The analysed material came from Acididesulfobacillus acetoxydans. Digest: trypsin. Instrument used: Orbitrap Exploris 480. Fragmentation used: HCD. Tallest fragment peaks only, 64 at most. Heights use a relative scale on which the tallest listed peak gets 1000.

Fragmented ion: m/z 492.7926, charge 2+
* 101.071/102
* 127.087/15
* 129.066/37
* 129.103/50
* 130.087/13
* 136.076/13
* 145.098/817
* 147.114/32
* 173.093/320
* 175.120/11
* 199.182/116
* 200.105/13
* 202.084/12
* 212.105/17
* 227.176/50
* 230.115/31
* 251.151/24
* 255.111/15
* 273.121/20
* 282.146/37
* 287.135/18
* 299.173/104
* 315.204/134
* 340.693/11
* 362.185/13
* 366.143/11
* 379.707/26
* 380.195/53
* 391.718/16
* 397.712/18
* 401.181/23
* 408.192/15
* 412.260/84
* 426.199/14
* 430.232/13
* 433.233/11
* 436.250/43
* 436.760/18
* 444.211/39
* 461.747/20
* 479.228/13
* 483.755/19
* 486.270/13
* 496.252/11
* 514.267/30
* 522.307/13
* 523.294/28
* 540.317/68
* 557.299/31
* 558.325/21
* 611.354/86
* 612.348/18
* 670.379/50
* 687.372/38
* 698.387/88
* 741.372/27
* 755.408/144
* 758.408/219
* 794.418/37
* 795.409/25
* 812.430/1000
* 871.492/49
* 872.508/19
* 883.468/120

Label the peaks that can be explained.
129.103: y(1)-H2O
130.087: y(1)-NH3
147.114: y(1)
199.182: a(2)
227.176: b(2)
315.204: y(3)
379.707: y(7)++
430.232: y(4)
436.250: y(8)++
540.317: y(5)-H2O
558.325: y(5)
670.379: b(6)
687.372: y(6)
758.408: y(7)
871.492: y(8)

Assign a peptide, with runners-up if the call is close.
ILAEKDPAK 0.99

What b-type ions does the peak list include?
b2 and b6.

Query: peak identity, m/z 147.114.
The peak at m/z 147.114 is y(1): the last residue (K), charge 1+.

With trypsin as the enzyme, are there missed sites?
1 skipped, after K5.

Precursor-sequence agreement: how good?
Since the calculated m/z is 492.7898, the error works out to +5.6 ppm.